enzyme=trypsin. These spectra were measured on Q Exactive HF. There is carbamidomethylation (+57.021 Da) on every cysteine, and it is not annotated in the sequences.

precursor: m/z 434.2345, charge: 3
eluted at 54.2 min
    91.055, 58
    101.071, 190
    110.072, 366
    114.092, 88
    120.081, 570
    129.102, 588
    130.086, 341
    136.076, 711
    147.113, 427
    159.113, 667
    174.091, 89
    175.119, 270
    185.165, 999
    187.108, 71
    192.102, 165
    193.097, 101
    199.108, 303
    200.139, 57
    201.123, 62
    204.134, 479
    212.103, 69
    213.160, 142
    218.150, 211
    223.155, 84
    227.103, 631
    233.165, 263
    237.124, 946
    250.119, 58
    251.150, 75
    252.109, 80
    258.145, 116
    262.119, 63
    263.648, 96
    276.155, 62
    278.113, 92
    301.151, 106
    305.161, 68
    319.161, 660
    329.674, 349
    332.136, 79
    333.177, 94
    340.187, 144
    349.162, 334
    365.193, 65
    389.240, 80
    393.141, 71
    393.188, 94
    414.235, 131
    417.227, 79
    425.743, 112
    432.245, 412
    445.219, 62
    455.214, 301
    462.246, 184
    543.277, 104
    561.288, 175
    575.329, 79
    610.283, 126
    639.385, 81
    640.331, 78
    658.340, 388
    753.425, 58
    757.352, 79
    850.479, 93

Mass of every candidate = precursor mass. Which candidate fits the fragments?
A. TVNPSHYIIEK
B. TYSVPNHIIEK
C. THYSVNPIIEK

B, TYSVPNHIIEK. Matching the b and y ions to the spectrum gives 4 for A, 7 for B and 3 for C.

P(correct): 99%
Assigned peaks:
110.072  H immonium
129.102  y1-H2O
130.086  y1-NH3
136.076  Y immonium
147.113  y1
237.124  a2
258.145  y2-H2O
276.155  y2
349.162  int PNH
365.193  int NHI
389.240  y3
417.227  y7-NH3^2+
425.743  y7^2+
462.246  int PNHI
575.329  int PNHII
639.385  y5
753.425  y6
850.479  y7